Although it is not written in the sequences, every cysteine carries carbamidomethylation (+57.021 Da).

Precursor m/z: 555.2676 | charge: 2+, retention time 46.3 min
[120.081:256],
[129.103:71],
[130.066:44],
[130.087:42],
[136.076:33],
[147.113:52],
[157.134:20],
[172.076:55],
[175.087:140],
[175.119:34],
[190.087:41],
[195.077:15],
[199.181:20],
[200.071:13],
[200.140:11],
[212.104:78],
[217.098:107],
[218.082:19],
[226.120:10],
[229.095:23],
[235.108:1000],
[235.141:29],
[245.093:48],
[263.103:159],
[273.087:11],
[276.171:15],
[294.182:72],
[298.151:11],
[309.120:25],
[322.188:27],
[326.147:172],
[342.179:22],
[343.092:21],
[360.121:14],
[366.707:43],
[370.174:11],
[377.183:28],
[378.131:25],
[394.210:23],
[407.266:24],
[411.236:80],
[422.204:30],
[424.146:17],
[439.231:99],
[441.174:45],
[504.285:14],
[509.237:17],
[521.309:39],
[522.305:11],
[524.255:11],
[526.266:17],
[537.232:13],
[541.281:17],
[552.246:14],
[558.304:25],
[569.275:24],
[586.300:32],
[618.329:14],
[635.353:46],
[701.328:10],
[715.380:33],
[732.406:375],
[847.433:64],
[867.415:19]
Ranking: {"DFDPNNIFK": "99%"}
PTMs: none | Formula: C51H72N12O16 | Error: +1.6 ppm | Matched intensity: 73% | Backbone bonds with an ion: 7 of 8 | Source protein: DnaJ homolog subfamily C member 7 (DNAJC7, Q99615) | Residues: 462-470 | Species: Homo sapiens | Neutral mass: 1108.521 Da | Order not fixed by the main ion series: D1-F2
Fragment ions:
ion	m/z
a2+	235.108
y6+	732.406
F immonium	120.081
int(PNN)	326.147
b2+	263.103
int(PNNI)	439.231
int(PN)	212.104
y2+	294.182
y1-H2O+	129.103
y7+	847.433
y1+	147.113
b2-H2O+	245.093
y5+	635.353
int(DPNN)	441.174
y6++	366.707
y1-NH3+	130.087
y4+	521.309
y6-NH3+	715.380
int(PNNIF)	586.300
b3+	378.131
y3+	407.266
int(NN)	229.095
int(NNI)	342.179
y2-H2O+	276.171
y4-NH3+	504.285
y5-NH3+	618.329
b3-H2O+	360.121

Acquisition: The sample was prepared from Homo sapiens. Fragment ions were generated by HCD.